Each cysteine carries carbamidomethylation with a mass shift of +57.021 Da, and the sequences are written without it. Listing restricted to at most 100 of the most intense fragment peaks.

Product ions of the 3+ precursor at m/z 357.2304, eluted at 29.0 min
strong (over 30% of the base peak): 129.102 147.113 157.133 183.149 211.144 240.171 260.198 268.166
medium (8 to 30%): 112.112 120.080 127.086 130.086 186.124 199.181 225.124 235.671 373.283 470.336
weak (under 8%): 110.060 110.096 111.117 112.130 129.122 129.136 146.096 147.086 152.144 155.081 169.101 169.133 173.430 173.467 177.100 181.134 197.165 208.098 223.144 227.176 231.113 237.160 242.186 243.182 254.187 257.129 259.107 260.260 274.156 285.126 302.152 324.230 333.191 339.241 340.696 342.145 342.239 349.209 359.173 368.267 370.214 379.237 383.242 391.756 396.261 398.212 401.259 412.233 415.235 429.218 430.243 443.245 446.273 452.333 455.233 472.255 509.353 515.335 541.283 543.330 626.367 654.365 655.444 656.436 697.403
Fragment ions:
ion	m/z
y1-H2O	129.10
b2	268.17
int(PI-CO)	183.15
int(PI)	211.14
y1	147.11
a2	240.17
y2	260.20
a1	112.11
y1-NH3	130.09
immonium F	120.08
int(GK)	186.12
y4	470.34
y4++	235.67
y3	373.28
int(II-CO)	199.18
int(PII)	324.23
y2-H2O	242.19
b3	415.24
int(FGKP)	430.24
int(FGK)	333.19
int(II)	227.18
b4	472.26
b6++	349.21
y6	655.44
b4-NH3	455.23
b3-NH3	398.21
b6-NH3++	340.70
int(KPI)	339.24
int(GKPI)	396.26
b6	697.40
Top hit: [+26.0157]-IQFGKPIIK, 0.90
PTMs: an acetaldehyde adduct on the N-terminus | Bond coverage: 7 of 8 | Order taken from the database: I1-Q2

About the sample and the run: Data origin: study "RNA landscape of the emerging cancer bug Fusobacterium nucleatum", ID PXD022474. The sample was prepared from Fusobacterium nucleatum subsp. nucleatum ATCC 23726. Proteins alkylated, acetone precipitated and trypsin digested; peptides desalted and analysed by nano LC-MS/MS on an Orbitrap Fusion with PicoView ion source. The sample: strain: ATCC 23726. Enzyme used for proteolysis: trypsin. Which instrument and fragmentation? Orbitrap Fusion and HCD.